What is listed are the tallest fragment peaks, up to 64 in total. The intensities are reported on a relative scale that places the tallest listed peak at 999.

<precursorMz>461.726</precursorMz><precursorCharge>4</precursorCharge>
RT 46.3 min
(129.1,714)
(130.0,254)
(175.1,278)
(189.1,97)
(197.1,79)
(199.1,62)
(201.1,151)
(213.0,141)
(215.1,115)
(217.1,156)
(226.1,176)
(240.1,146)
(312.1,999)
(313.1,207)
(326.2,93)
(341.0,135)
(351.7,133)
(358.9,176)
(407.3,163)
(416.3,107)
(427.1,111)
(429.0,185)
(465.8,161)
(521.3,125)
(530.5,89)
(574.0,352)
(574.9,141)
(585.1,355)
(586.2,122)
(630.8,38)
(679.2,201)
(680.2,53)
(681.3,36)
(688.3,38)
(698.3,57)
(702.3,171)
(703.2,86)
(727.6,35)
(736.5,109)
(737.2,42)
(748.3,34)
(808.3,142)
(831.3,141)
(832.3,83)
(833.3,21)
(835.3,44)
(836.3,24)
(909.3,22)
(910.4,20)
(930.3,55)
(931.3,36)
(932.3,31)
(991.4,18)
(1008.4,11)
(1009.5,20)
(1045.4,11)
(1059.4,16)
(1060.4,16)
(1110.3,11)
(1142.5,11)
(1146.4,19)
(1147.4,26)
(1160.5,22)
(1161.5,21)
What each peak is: 175.1 = y1+ +R; 312.1 = y2+ +H; 427.1 = y3+ +D; 702.3 = y5+ +KF; 351.7 = y5++; 831.3 = y6+ +E; 416.3 = y6++; 930.3 = y7+ +V; 465.8 = y7++; 1059.4 = y8+ +E; 530.5 = y8++; 1146.4 = y9+ +S; 736.5 = y12++ +PDL; 585.1 = b5+; 698.3 = b6+ +L; 1142.5 = b10+; 835.3 = b14++; 521.3 = y8-H2O++; 217.1 = a2+; 574.0 = y9++ or y4+; 586.2 = b5+ isotope; 703.2 = y5+ isotope; 832.3 = y6+ isotope; 931.3 = y7+ isotope
Putative peptide: (+42.01)-SDKPDLSEVEKFDHR, 0.99
Formula: C79H122N22O29 | Monoisotopic mass: 1842.8748 Da | Intensity explained: 49% | Bonds covered: 10 of 14 | Observed mass: 1842.875 Da | Stretches of unproven order: S1-K3, P4-D5, K11-F12

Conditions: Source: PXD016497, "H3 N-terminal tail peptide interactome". Species of origin: Xenopus laevis. Recorded for this sample: material: egg extract; extract: biotinylated H3.3 N-terminal tail peptide pull-down, streptavidin beads. The enzyme used for digestion was trypsin. Instrument used: Orbitrap Fusion. Fragmentation used: HCD. The fragment scans are low resolution (about ±0.5 m/z).